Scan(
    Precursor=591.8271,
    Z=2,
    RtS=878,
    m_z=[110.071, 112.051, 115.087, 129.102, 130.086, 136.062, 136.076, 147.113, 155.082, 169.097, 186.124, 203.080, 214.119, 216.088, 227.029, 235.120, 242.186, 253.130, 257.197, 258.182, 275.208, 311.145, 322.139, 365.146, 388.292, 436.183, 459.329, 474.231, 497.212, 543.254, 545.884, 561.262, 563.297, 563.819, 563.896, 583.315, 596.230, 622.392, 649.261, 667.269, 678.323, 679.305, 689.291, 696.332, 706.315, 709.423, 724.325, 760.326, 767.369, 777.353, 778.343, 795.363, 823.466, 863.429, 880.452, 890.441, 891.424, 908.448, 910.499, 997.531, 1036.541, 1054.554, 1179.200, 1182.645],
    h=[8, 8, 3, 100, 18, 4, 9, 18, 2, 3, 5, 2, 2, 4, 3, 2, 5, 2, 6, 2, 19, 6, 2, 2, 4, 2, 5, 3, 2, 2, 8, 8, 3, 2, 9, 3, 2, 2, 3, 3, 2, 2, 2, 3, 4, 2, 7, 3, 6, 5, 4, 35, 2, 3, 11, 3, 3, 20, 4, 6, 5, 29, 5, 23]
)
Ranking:
* KGSSNSYAIKK	99%
Modified residues: none
Elemental formula: C51H87N15O17
Calculated mass: 1181.6404 Da
Precursor error: -0.7 ppm
Explained intensity: 80%
Backbone bonds with an ion: 10 of 10
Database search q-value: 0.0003
Protein match: Small ribosomal subunit protein uS7 (RPS5, P46782)
Location: 182-192
Organism: Homo sapiens
Peak annotations:
- 129.102: y1-H2O
- 130.086: y1-NH3
- 136.076: Imm-Y
- 147.113: y1
- 169.097: b2-NH3
- 186.124: b2
- 242.186: internal-IK
- 257.197: y2-H2O
- 258.182: y2-NH3
- 275.208: y2
- 322.139: internal-SYA
- 365.146: internal-NSY
- 388.292: y3
- 436.183: internal-NSYA
- 459.329: y4
- 474.231: b5
- 543.254: b6-H2O
- 561.262: b6
- 583.315: precursor-NH3++
- 622.392: y5
- 696.332: a7
- 706.315: b7-H2O
- 709.423: y6
- 724.325: b7
- 767.369: a8
- 777.353: b8-H2O
- 778.343: b8-NH3
- 795.363: b8
- 823.466: y7
- 880.452: a9
- 890.441: b9-H2O
- 891.424: b9-NH3
- 908.448: b9
- 910.499: y8
- 997.531: y9
- 1036.541: b10
- 1054.554: y10
- 1182.645: precursor

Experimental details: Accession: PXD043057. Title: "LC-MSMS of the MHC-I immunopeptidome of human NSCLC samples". The origin of the sample is Homo sapiens. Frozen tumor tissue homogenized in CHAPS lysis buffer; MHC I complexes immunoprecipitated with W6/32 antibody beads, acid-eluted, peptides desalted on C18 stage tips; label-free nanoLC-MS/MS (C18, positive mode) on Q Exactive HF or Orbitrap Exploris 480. Recorded for this sample: material: lung tumor tissue; clinical group: non-small cell lung carcinoma; extract: MHC class I immunoprecipitation (W6/32), eluted peptides. Enzyme: none (no digestion step).